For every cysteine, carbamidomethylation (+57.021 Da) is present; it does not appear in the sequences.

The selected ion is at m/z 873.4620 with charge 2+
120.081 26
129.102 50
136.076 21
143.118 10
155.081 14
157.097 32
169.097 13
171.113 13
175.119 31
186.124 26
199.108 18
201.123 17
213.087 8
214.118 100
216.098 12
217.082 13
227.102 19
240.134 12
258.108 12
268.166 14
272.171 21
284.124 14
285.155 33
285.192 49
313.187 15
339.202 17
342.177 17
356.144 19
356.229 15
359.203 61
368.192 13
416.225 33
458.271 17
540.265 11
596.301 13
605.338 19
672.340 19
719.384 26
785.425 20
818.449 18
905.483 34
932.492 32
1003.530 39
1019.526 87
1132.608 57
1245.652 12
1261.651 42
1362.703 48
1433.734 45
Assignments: y1+ +R 175.119, y2+ +P 272.171, y3+ +S 359.203, y4+ +V 458.271, y5+ +F 605.338, y6+ +N 719.384, y7+ +V 818.449, y8+ +S 905.483, y9+ +N 1019.526, y10+ +I 1132.608, y11+ +E 1261.651, y12+ +T 1362.703, y13+ +A 1433.734, b2+ +VG 157.097, b3+ +G 214.118, b4+ +V 313.187, y3-NH3+ 342.177, b7-H2O+ 596.301, a2+ 129.102, a3+ 186.124, a4+ 285.192, int(VA-CO) 143.118, int(VA) 171.113, int(GGVA) 285.155, imm F 120.081
First choice: VGGVATEINSVNFVSPR (very high, 99%)
Mass error: -0.8 ppm | Intensity explained: 68% | Backbone bonds with an ion: 15 of 16 | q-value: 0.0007 | Termini: one end was not made by the enzyme

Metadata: Species of origin: Synechococcus elongatus PCC 7942 = FACHB-805. Experimental condition: strain: PCC 7942; material: isolated thylakoid membranes; genotype: wild type; medium: BG11; treatment: growth light (40 µmol photons m-2 s-1); time: 14 days. Peptides were produced with trypsin as the protease. MS used: Q Exactive.